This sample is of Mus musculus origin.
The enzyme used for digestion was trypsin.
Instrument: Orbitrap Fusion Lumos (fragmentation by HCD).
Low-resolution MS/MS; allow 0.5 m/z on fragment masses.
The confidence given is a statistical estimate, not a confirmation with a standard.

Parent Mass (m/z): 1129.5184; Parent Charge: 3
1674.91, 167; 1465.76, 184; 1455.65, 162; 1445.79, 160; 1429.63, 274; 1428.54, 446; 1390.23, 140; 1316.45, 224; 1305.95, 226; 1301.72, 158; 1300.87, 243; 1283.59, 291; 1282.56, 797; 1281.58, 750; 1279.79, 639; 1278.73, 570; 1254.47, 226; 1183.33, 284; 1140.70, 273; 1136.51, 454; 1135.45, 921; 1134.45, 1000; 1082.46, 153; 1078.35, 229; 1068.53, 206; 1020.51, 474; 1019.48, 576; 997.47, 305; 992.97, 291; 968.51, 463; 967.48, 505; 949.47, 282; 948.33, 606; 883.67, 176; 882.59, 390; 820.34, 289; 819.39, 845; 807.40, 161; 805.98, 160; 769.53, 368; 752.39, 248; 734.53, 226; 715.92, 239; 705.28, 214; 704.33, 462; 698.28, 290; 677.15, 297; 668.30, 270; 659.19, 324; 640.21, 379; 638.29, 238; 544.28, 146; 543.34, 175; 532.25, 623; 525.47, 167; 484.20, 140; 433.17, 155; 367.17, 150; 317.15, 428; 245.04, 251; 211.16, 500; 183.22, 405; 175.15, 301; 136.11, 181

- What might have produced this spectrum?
  ALLGTSLLLDGVESESDEEFFDAEDGDSQAAR
Reliability: almost certain

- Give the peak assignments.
  y1 at 175.15; y3 at 317.15; y5 at 532.25; b6 at 543.34; b7-18 at 638.29; y7 at 704.33; y7 M+1 at 705.28; b8 at 769.53; y8 at 819.39; y8 M+1 at 820.34; b9 at 882.59; b9 M+1 at 883.67; y9 at 948.33; y9 M+1 at 949.47; b10 at 997.47; y10 at 1019.48; y10 M+1 at 1020.51; y11 at 1134.45; y12 at 1281.58; y13 at 1428.54; y13 M+1 at 1429.63